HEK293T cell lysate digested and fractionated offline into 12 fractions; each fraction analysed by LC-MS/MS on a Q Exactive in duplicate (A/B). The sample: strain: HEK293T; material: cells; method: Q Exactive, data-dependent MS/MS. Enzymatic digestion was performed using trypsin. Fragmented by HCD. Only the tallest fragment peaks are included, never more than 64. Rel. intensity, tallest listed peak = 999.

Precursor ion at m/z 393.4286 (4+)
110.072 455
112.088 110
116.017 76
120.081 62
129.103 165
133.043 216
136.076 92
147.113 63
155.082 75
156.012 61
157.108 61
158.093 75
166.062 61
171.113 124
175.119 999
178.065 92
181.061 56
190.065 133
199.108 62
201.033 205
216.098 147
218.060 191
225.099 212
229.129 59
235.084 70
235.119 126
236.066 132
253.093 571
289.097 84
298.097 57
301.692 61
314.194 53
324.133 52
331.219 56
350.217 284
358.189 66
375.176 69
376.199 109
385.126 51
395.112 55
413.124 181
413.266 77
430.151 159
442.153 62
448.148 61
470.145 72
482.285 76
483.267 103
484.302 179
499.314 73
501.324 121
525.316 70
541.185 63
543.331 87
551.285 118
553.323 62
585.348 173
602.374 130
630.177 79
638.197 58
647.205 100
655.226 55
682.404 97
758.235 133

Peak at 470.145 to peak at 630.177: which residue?
The observed gap, 160.032, agrees with the residue mass of cysteine (C) with carbamidomethylation, 160.031.

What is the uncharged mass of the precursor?
1569.685 Da. Working: subtract the proton mass 1.00728 from the m/z, then multiply by 4.

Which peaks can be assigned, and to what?
ion	m/z
y1 +R	175.12
y2 +R	331.22
y4 +AV	501.32
y5 +T	602.37
y5^2	301.69
y6^2 +P	350.22
y9^2 +C[Carbamidomethyl]QN	551.29
b2 +GC[Carbamidomethyl]	218.06
b4 +DH	470.15
b5 +C[Carbamidomethyl]	630.18
b6 +Q	758.24
y1-H2O	157.11
y1-NH3	158.09
y2-NH3	314.19
y3-NH3	413.27
y4-NH3	484.30
y5-NH3	585.35
y6-NH3	682.40
a2	190.07
a4	442.15
int. AV	171.11
int. PT	199.11
int. DH-CO	225.10
int. DH	253.09
int. C[Carbamidomethyl]Q	289.10
int. HC[Carbamidomethyl]	298.10
int. C[Carbamidomethyl]DH	413.12
int. PTAVR	525.32
int. DHC[Carbamidomethyl]Q	541.19
imm(H)	110.07
imm(R-NH3)	112.09
imm(C(cam))	133.04

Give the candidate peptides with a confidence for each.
{"GC[Carbamidomethyl]DHC[Carbamidomethyl]QNPTAVRR": "very strong"}

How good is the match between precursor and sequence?
Referenced to the computed m/z of 393.4295, the error is -2.3 ppm.

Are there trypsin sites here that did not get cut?
Missed sites: 1, after R12.

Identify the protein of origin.
ATP-dependent DNA helicase Q5 (RECQL5, O94762), residues 430 to 442.